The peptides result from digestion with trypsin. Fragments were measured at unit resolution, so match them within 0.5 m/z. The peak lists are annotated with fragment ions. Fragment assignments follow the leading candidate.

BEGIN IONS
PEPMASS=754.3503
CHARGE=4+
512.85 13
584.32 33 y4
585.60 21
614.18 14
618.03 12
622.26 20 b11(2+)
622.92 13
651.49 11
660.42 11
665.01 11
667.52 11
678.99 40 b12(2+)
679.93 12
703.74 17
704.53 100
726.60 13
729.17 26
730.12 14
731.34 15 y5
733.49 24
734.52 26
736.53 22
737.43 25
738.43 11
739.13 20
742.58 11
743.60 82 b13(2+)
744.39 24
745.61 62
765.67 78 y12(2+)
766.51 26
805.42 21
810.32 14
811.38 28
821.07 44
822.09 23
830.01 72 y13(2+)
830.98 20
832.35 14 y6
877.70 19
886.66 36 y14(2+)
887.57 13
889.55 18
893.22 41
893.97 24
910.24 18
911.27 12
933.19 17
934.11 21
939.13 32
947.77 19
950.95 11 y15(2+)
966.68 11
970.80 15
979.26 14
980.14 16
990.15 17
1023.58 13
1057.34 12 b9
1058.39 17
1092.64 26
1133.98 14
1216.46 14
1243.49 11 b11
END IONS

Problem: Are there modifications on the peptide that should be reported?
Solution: Yes, it is modified: oxidation on M21.

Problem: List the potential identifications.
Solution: KPFDYSGDFGELEPLKDDETM(+15.99)FVYR (firm, 99%)

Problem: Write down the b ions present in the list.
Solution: b9, b11, b12 and b13.

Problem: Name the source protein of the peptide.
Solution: Small ribosomal subunit protein uS15m (A0A8W8J3R2), residues 152 to 176 (other genes whose proteins hold it: 2).

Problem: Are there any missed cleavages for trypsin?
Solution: Number missed: 1, directly after K16.